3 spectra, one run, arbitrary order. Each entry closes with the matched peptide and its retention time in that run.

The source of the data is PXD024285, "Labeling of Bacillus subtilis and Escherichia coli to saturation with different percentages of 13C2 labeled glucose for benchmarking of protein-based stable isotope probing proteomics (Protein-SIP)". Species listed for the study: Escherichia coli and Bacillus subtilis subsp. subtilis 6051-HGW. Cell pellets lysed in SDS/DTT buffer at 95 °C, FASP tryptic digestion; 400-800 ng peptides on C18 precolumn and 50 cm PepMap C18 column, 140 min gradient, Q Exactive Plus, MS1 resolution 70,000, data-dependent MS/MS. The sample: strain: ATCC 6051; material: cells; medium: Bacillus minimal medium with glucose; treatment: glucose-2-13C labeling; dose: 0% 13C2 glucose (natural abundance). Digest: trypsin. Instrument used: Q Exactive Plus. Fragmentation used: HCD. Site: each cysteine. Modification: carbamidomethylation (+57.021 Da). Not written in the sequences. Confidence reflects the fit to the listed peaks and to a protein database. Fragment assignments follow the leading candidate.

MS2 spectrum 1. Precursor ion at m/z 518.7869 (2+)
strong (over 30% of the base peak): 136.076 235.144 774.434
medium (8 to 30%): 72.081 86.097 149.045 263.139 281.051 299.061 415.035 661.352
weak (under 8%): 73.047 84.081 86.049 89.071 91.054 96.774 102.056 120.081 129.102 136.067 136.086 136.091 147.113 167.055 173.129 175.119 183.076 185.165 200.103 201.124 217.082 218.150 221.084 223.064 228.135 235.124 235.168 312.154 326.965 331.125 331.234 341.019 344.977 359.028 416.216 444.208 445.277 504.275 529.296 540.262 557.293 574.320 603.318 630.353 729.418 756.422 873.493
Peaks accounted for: 235.144: a2, 136.076: imm. Y, 774.434: y7, 263.139: b2, 86.097: imm. L/I, 72.081: imm. V, 661.352: y6, 444.208: internal-LSEN, 445.277: y4, 129.102: y1-18, 557.293: y5-17, 84.081: imm. K-17, 218.150: y2, 147.113: y1, 331.125: internal-SEN, 574.320: y5, 201.124: y2-17, 756.422: y7-18, 228.135: internal-NI, 331.234: y3, 102.056: imm. E, 217.082: internal-SE
Proposed peptides: {"YVLSENIAK": "99%"}
Recorded at 58.8 min

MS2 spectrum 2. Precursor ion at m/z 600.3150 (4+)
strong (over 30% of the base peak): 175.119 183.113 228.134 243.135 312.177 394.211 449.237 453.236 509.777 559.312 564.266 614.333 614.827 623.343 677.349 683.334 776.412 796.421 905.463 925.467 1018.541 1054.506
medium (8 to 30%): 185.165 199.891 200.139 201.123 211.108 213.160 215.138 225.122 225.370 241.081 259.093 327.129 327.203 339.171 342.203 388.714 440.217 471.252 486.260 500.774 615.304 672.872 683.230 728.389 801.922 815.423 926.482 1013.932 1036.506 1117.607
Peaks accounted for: 683.334: b6, 1018.541: y8, 449.237: y3, 776.412: y6, 564.266: y4, 796.421: b7, 677.349: y5, 614.333: y10-18^2+, 905.463: y7, 1054.506: b9, 559.312: y9^2+, 228.134: internal-VQ, 925.467: b8, 183.113: internal-SI-18, 453.236: y7^2+, 509.777: y8^2+, 312.177: y2, 175.119: y1, 614.827: y10-17^2+, 243.135: internal-IE, 623.343: y10^2+, 440.217: b4, 200.139: internal-VQ-28, 201.123: internal-SI, 327.129: b3, 672.872: y11^2+, 339.171: y5^2+, 342.203: internal-VLE, 225.122: y3^2+, 1036.506: b9-18, 327.203: internal-VQV, 728.389: y12-18^2+, 1117.607: y9, 259.093: internal-EE, 500.774: y8-18^2+, 801.922: y13^2+, 185.165: internal-VL-28, 486.260: internal-KDIE, 213.160: internal-VL, 388.714: y6^2+, 215.138: internal-IE-28, 241.081: internal-EE-18
Proposed peptides: {"[-17.0265]-QQSIKDIEEVQVLEVIDHHR": "99%"}
Recorded at 88.3 min

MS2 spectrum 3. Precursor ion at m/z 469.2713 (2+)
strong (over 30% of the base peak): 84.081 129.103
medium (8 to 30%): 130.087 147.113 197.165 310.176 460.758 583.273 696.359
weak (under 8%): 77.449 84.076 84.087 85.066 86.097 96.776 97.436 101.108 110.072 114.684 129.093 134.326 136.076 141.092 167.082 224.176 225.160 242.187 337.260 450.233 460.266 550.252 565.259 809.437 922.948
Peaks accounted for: 84.081: imm. K-17, 129.103: y1-18, 583.273: y5, 696.359: y6, 460.758: precursor-17^2+, 147.113: y1, 130.087: y1-17, 310.176: y2, 101.108: a1, 225.160: b2-17, 136.076: imm. Y, 86.097: imm. L/I, 809.437: y7, 242.187: b2, 337.260: b3-18, 450.233: y4-18, 224.176: b2-18, 460.266: precursor-18^2+, 565.259: y5-18
Proposed peptides: {"KLLDGTYK": "99%"}
Recorded at 41.8 min